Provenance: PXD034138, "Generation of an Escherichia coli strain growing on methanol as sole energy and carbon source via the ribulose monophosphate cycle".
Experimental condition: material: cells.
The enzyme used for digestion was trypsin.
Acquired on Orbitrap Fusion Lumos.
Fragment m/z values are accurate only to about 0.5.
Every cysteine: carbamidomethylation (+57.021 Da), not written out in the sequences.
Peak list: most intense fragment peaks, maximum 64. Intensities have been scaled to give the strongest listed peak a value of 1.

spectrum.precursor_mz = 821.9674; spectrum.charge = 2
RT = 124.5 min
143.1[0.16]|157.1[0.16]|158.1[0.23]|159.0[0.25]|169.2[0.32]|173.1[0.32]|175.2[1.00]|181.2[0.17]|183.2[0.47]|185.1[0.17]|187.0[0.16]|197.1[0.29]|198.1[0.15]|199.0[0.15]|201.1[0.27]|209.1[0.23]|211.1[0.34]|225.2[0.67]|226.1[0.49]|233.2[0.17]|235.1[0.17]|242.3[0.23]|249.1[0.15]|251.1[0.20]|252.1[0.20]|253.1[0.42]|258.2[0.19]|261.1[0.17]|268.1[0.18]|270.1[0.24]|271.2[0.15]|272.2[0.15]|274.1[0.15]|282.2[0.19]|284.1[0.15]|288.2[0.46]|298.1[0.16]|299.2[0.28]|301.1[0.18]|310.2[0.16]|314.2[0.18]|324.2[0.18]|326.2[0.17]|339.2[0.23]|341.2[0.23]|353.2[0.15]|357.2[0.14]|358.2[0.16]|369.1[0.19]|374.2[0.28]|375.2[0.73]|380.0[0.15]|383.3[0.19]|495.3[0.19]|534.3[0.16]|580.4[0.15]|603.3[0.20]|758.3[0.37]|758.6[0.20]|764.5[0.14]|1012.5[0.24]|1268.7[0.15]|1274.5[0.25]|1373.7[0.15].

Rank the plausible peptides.
#1 RLVPLQGFELDSLR (0.99)

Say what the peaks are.
175.2,y(1)
375.2,y(3)
288.2,y(2)
253.1,b(2)-17
1274.5,y(11)
270.1,b(2)
242.3,a(2)
158.1,y(1)-17
341.2,a(3)
603.3,y(5)
369.1,b(3)
157.1,y(1)-18
358.2,y(3)-17
1268.7,b(11)
1373.7,y(12)
764.5,b(7)
357.2,y(3)-18

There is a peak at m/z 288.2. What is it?
The ion observed at m/z 288.2 is y(2). It represents the last 2 residues (LR), charge 1+.

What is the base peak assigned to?
m/z 175.2 is y(1): the last residue (R), charge 1+.

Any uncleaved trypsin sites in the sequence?
It contains 1, located after R1.